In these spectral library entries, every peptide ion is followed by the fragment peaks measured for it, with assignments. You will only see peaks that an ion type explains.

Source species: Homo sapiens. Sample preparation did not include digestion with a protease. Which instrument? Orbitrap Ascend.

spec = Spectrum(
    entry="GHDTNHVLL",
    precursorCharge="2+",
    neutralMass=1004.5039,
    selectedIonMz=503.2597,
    moz=[110.071, 132.102, 195.088, 245.186, 381.170, 437.712, 494.255, 525.206, 634.271, 662.264, 733.337, 761.330, 811.432],
    abundance=[99, 43, 149, 114, 480, 282, 43, 55, 44, 999, 223, 127, 117],
    ion=["imm(H)", "y1", "b2", "y2", "b7 2+", "b8 2+", "precursor-H2O 2+", "b5", "a6", "b6", "a7", "b7", "y7"]
)
Estimated probability: 99%